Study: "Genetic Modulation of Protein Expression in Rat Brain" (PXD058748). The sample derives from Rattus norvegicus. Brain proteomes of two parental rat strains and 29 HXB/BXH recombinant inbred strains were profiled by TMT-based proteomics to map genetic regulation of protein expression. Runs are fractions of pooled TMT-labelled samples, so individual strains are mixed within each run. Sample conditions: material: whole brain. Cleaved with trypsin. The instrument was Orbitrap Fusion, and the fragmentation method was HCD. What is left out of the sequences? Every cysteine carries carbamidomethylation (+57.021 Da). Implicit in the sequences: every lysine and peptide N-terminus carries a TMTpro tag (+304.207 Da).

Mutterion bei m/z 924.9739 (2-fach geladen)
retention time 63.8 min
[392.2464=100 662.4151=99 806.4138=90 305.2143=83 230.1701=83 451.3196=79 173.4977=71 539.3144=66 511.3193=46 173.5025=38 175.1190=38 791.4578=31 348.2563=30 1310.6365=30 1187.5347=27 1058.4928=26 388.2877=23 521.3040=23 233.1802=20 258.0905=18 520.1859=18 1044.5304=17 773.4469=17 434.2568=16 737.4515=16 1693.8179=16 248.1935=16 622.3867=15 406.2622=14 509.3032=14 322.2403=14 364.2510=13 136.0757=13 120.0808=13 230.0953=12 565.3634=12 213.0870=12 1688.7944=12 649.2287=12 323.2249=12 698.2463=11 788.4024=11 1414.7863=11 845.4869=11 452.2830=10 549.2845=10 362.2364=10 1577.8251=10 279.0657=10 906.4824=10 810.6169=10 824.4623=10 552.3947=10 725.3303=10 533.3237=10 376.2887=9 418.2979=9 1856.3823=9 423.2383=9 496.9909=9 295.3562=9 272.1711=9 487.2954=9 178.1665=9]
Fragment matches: b(1)+ = 392.2464; y(3)+ = 662.4151; tag ion = 305.2143; y(1)+ = 451.3196; b(2)+ = 539.3144; a(2)+ = 511.3193; y(4)+ = 791.4578; y(8)+ = 1310.6365; b(7)+ = 1187.5347; b(6)+ = 1058.4928; b(2)-H2O+ = 521.3040; internal PCFD = 520.1859; y(4)-H2O+ = 773.4469; a(1)+ = 364.2510; immonium F = 120.0808; y(2)+ = 565.3634; internal PCFDE = 649.2287; y(5)+ = 906.4824
Best match: SFPCFDEPNK
Chance of being right: 99%
Modifications: only the fixed ones | Molecular formula: C71[13C]14H127N15[15N]4O24S | Mass error: -2.2 ppm | Explained intensity: 46% | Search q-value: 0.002 | Observed mass: 1847.933 Da | Residues whose order the peaks leave open: P3-F5